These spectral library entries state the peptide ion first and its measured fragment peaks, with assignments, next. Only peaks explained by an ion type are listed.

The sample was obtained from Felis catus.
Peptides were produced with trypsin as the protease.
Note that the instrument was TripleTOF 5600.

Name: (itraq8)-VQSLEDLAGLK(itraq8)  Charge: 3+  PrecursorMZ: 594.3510
305.213|33 "cleaved tag"
404.278|50 "b1"
451.316|100 "y1"
532.334|19 "b2"
564.392|22 "y2"
602.354|14 "b3-NH3"
619.374|23 "b3"
621.416|28 "y3"
689.409|15 "y10++"
692.464|17 "y4"
976.529|35 "b6"
Estimated confidence: 90%

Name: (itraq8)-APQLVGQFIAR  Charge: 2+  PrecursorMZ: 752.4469
175.121|6 "y1"
226.118|5 "internal-PQ"
348.250|7 "a1"
376.248|60 "b1"
601.365|3 "b3"
691.385|6 "y6"
790.454|5 "y7"
903.535|6 "y8"
1111.617|3 "y10-NH3"
1128.650|100 "y10"
1503.887|60 "precursor"
Estimated confidence: 99%

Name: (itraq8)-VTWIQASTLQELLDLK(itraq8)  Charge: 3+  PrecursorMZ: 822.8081
159.092|18 "imm. W"
242.148|23 "internal-IQ"
258.110|24 "internal-QE"
305.209|18 "cleaved tag"
371.194|16 "internal-LQE"
404.278|84 "b1"
451.312|63 "y1"
487.315|24 "b2-H2O"
505.322|32 "b2"
564.403|60 "y2"
663.405|19 "a3"
673.390|22 "b3-H2O"
679.427|55 "y3"
691.406|100 "b3"
792.518|27 "y4"
804.491|19 "b4"
905.585|17 "y5"
932.555|41 "b5"
1003.592|23 "b6"
1072.611|18 "b7-H2O"
1173.659|22 "b8-H2O"
Estimated confidence: 90%

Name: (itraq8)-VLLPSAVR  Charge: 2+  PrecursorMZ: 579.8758
175.119|31 "y1"
305.210|19 "cleaved tag"
404.277|33 "b1"
512.284|12 "y5-NH3"
517.357|12 "b2"
529.301|17 "y5"
630.434|12 "b3"
642.398|12 "y6"
755.485|40 "y7"
1158.750|100 "precursor"
Estimated confidence: 98%

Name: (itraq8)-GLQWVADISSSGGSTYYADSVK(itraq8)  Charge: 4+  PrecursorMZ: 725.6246
136.077|53 "imm. Y"
159.092|56 "imm. W"
305.212|15 "cleaved tag"
362.237|10 "b1"
451.319|87 "y1"
475.315|24 "b2"
550.388|13 "y2"
575.383|12 "a3"
603.380|100 "b3"
637.413|22 "y3"
752.440|22 "y4"
761.454|13 "a4"
789.443|54 "b4"
823.471|13 "y5"
888.506|12 "b5"
959.550|14 "b6"
986.557|11 "y6"
1074.578|29 "b7"
Estimated confidence: 99%